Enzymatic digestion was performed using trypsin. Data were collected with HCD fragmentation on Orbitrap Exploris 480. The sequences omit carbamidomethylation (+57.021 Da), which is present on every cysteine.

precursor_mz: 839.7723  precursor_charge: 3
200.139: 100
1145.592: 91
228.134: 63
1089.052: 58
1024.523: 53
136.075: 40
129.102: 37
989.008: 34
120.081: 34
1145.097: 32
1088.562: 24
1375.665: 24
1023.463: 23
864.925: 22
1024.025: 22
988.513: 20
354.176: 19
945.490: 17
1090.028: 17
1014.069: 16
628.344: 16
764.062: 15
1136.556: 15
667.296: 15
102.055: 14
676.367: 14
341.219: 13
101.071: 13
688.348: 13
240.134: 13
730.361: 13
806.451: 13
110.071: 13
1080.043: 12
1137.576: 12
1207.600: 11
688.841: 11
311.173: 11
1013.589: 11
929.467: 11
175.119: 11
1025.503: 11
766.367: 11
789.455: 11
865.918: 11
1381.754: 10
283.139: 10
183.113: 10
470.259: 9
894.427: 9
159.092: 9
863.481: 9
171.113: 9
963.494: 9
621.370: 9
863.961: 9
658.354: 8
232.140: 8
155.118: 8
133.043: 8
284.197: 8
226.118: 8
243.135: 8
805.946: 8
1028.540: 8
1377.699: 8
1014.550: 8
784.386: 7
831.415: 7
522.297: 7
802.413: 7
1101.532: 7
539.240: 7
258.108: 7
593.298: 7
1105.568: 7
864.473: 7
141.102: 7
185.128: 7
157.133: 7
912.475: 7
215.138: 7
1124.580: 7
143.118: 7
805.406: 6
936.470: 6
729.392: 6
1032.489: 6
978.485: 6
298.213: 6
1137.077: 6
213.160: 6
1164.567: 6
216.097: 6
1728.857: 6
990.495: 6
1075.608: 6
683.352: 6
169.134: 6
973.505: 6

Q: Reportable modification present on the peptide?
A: No modification to report.

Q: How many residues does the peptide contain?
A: 25 residues in total.

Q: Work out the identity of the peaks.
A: imm(F) at 120.081, y12 at 1375.665, y8 at 1023.463, y17 2+ at 864.925, y9 at 1136.556, y5 at 667.296, imm(E) at 102.055, b7 at 676.367, imm(Q) at 101.071, y12 2+ at 688.348, y10 at 1207.600, y1 at 175.119, y6 at 766.367, b8 at 789.455, b16 at 1381.754, y7 at 894.427, b2 at 171.113, b7-H2O at 658.354, y2 at 232.140, imm(C(cam)) at 133.043, b3 at 284.197, y4 at 539.240, y18-H2O 2+ at 912.475, a2 at 143.118, y17 at 1728.857

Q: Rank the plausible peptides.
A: AVIFSSAIPGGAAPAAIEQVQCFGR - 99%

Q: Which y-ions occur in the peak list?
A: y1, y2, y4, y5, y6, y7, y8, y9, y10, y12 and y17.

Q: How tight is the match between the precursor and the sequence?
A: The calculated m/z equals 839.7688; accordingly, the error equals +4.2 ppm.

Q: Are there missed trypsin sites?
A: Zero.